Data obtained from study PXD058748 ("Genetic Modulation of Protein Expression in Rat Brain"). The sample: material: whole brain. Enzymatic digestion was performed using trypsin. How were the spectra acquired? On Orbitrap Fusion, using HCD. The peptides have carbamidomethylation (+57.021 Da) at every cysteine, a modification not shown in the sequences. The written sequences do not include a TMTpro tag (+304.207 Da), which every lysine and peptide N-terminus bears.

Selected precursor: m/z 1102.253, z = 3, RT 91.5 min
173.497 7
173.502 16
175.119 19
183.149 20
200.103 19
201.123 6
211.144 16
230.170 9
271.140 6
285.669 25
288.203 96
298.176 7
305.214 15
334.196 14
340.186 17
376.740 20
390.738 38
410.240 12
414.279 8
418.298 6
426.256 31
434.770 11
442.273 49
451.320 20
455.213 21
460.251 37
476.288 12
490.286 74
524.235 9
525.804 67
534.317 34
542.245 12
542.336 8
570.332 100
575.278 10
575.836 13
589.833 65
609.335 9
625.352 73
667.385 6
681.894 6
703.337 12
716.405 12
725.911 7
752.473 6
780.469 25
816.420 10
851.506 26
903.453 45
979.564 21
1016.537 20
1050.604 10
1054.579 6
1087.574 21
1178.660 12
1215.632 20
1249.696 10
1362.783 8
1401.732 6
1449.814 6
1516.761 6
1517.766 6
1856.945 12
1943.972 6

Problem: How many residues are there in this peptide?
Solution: It has 28 residues.

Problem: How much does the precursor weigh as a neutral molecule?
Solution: 3303.737 Da, i.e. (m/z − 1.00728) × 3.

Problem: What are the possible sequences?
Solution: HQPLAQAQALSPLEDSVQAISLQDGDLR, 99%

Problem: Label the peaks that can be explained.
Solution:
570.332 → b2+
288.203 → y2+
490.286 → b6++
625.352 → b9++
525.804 → b7++
589.833 → b8++
442.273 → b1+
903.453 → y8+
390.738 → b4++
460.251 → y4+
426.256 → b5++
851.506 → b5+
285.669 → b2++
780.469 → b4+
455.213 → internal-PLED
1087.574 → y10+
979.564 → b6+
183.149 → internal-PL-CO
1016.537 → y9+
1215.632 → y11+
175.119 → y1+
200.103 → internal-AQ
340.186 → internal-PLE
211.144 → internal-PL
305.214 → tag ion
334.196 → b3++
716.405 → b11-H2O++
1178.660 → b8+
703.337 → y6+
542.245 → internal-PLEDS
410.240 → internal-QPLA
1050.604 → b7+
816.420 → y7+
575.278 → y5+
1249.696 → b9+
609.335 → internal-PLAQAQ
542.336 → a2+
414.279 → a1+
1362.783 → b10+
298.176 → internal-LSP
681.894 → b10++
271.140 → internal-AQA
1401.732 → y13+
752.473 → a4+
1517.766 → y14+ M+1
1449.814 → b11+
667.385 → b3+
1516.761 → y14+
201.123 → internal-LS

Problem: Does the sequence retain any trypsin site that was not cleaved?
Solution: No site was missed.

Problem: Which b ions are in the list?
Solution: b1, b2, b3, b4, b5, b6, b7, b8, b9, b10 and b11.

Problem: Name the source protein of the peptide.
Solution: Reduced folate transporter (Slc19a1, Q62866), residues 456 to 483.

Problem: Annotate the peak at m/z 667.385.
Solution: m/z 667.385 represents b3+, namely the first 3 residues (HQP), charge 1+.